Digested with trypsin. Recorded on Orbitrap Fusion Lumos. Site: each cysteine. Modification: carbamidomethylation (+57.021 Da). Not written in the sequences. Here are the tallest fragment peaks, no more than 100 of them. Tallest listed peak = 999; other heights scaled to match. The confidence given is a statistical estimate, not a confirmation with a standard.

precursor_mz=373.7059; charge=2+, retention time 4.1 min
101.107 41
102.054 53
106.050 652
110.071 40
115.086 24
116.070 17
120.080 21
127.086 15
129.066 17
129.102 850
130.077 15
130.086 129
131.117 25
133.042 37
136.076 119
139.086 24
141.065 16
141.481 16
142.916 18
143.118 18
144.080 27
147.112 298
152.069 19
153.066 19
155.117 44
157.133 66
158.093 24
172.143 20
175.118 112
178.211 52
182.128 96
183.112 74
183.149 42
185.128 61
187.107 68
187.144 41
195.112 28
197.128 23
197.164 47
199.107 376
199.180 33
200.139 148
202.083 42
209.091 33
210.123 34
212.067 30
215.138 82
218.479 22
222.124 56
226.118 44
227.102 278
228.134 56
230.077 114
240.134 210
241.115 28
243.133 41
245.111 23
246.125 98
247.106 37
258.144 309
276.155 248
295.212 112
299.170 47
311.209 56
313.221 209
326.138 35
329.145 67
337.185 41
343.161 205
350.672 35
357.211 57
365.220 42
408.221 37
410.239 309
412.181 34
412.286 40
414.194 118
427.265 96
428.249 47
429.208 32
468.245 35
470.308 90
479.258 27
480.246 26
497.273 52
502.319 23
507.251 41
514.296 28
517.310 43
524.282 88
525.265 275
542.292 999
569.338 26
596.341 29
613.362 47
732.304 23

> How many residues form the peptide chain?
It contains 7 residues.

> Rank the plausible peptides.
- KALNDVS, 0.90

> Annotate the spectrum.
101.107 a(1), 106.050 y(1), 172.143 a(2), 182.128 b(2)-H2O, 183.112 b(2)-NH3, 187.107 y(2)-H2O, 200.139 b(2), 295.212 b(3)-H2O, 299.170 int ALN, 313.221 b(3), 329.145 int NDV, 343.161 int LND, 410.239 b(4)-NH3, 427.265 b(4), 514.296 a(5), 524.282 b(5)-H2O, 525.265 b(5)-NH3, 542.292 b(5)

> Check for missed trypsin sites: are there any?
1, namely after K1.

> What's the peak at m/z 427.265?
It is b(4) at m/z 427.265: the first 4 residues (KALN), charge 1+.

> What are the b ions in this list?
b2, b3, b4 and b5.